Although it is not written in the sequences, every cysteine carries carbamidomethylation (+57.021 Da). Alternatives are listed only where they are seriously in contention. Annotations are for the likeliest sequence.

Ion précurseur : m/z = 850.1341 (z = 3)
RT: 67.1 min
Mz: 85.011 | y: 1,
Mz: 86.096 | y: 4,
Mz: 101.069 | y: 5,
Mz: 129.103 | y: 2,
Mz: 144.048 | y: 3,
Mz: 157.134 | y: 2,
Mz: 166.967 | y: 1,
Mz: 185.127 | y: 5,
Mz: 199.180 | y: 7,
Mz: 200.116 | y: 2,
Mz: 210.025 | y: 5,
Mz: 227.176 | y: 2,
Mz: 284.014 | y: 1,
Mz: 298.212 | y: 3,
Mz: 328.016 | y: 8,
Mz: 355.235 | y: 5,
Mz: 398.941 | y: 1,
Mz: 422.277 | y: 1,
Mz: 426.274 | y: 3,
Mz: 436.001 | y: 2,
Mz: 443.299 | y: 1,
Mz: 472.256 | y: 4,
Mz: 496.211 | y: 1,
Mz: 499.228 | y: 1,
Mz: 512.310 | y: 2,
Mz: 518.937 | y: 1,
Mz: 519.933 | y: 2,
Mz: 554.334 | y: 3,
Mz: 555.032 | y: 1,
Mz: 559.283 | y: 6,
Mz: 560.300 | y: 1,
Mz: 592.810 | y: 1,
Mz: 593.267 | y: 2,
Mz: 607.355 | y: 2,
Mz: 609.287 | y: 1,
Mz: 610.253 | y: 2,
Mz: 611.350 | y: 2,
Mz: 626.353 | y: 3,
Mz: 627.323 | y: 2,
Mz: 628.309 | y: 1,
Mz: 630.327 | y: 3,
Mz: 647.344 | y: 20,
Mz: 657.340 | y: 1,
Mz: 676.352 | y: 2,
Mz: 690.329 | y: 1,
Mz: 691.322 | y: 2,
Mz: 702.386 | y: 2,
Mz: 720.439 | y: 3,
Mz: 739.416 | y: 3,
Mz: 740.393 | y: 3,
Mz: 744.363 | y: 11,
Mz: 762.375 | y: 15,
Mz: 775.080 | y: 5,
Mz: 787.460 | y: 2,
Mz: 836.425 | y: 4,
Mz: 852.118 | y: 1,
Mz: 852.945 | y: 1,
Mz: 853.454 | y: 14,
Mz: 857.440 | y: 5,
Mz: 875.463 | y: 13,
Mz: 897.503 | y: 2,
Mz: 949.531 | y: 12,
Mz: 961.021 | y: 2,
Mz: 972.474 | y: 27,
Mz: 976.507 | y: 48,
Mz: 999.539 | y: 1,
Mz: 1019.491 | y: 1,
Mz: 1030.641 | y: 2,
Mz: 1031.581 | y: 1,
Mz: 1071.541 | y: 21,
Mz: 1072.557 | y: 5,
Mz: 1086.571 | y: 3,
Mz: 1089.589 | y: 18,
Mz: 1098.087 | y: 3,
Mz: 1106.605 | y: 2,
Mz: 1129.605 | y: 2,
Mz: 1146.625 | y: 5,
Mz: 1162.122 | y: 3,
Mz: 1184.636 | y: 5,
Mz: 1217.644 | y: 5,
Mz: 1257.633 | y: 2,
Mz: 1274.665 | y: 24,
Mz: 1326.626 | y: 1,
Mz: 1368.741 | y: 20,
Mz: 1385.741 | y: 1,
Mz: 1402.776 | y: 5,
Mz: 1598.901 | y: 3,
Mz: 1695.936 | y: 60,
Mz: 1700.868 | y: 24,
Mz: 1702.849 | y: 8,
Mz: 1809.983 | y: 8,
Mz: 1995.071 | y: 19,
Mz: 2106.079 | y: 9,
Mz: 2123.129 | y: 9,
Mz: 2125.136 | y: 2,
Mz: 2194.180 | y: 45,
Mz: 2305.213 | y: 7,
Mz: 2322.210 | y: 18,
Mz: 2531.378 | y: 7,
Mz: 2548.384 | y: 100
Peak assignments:
mz,ion
647.34,y6
762.38,y7 +D
875.46,y8 +L
976.51,y9 +T
1089.59,y10 +I
1217.64,y11 +Q
1274.67,y12 +G
1402.78,y13 +K
1598.90,y15 +PV
1695.94,y16 +P
1809.98,y17 +N
1995.07,y19 +GQ
2123.13,y20 +Q
2194.18,y21 +A
2322.21,y22 +Q
227.18,b2 +IL
355.24,b3 +Q
426.27,b4 +A
554.33,b5 +Q
611.35,b6 +G
739.42,b7 +Q
853.45,b8 +N
1146.63,b11 +PPV
630.33,y6-NH3
744.36,y7-H2O
857.44,y8-H2O
1072.56,y10-NH3
1257.63,y12-NH3
1385.74,y13-NH3
961.02,y18-NH3++
2106.08,y20-NH3
2305.21,y22-NH3
836.43,b8-NH3
1129.61,b11-NH3
199.18,a2
2548.38,precursor
422.28,PPVK internal
607.36,PPVKGQ internal
86.10,Imm-L/I
Assignment: ILQAQGQNPPVKGQITLDSNLTGR [99%]
Theoretical neutral mass: 2547.3769 Da | Precursor error: +1.4 ppm | Bond coverage: 16 of 23 | Order not shown by the fragments: P10-V11, S19-R24

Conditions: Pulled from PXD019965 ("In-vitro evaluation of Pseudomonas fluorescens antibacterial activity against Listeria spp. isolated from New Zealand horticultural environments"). The specimen is from Pseudomonas fluorescens. Sample conditions: material: cells; medium: BHI broth; time: 24 h growth; extract: whole-cell lysate, tryptic digest. Protein cleavage by trypsin. Mass spectrometer: TripleTOF 6600.